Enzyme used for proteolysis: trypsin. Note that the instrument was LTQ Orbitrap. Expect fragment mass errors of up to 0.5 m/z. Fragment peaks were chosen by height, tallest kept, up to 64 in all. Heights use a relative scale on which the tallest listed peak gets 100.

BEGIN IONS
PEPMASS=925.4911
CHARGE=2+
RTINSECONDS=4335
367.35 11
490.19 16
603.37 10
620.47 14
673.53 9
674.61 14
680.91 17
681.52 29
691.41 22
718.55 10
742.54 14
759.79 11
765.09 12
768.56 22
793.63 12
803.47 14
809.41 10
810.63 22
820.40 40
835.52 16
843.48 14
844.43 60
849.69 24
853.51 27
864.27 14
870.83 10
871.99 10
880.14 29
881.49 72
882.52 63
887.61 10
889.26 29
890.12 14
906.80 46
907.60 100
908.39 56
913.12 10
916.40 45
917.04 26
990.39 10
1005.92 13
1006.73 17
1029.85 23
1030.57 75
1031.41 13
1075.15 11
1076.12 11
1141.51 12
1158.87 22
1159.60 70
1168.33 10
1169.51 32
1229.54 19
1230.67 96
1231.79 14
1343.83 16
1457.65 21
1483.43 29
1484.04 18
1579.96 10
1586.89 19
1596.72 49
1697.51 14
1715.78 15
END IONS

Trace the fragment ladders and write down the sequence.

Precursor: m/z 925.4911; charge: 2+; neutral mass: 1848.968 Da.

From a start of water plus a proton (19.018), the y ions read from the C-terminal end:
y ion 367.35: +348.33 = an unread stretch
y ion 681.52: +314.17 = a gap, perhaps K/Q + W
y ion 844.43: +162.91 = Y
y ion 1030.57: +186.14 = W
y ion 1159.60: +129.03 = E
y ion 1230.67: +71.07 = A
y ion 1343.83: +113.16 = L/I
y ion 1457.65: +113.82 = N
y ion 1586.89: +129.24 = E
y ion 1715.78: +128.89 = E
From the final y ion to the whole peptide (MH+): 134.19 = an unread stretch

Series: b; read from: N-terminus; start: a proton (1.007):
b ion 620.47: +619.46 = an unread stretch
b ion 691.41: +70.94 = A
b ion 820.40: +128.99 = E
b ion 1169.51: +349.11 = a gap, perhaps W + Y
b ion 1596.72: +427.21 = an unread stretch
Subtracting water and the last b ion from MH+: 235.24 = an unread stretch

Joining the ladders at b 1596.72 and y 367.35: 113.09 = L/I

So far the sequence reads [134.19 Da]EENLAEWY[314.17 Da]L[235.24 Da], with masses in place of the unread parts. Any L could be I.

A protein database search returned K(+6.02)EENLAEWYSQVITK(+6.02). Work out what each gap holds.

134.19 = K(+6.02) (calculated 134.115)
314.17 = SQV (calculated 314.159)
235.24 = TK(+6.02) (calculated 235.163)
Whole peptide: calculated 1848.966 Da, measured 1848.968.

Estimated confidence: 99%
Peak annotations: 367.35 y(3); 681.52 y(6); 844.43 y(7); 1030.57 y(8); 1159.60 y(9); 1230.67 y(10); 1343.83 y(11); 1457.65 y(12); 1586.89 y(13); 1715.78 y(14); 620.47 b(5); 691.41 b(6); 820.40 b(7); 1169.51 b(9); 742.54 b(12)(2+); 1596.72 b(13); 490.19 b(4)-17; 603.37 b(5)-17; 803.47 b(7)-17; 1141.51 a(9) or y(9)-18; 916.40 parent-18(2+); 1031.41 y(8) iso1; 1231.79 y(10) iso1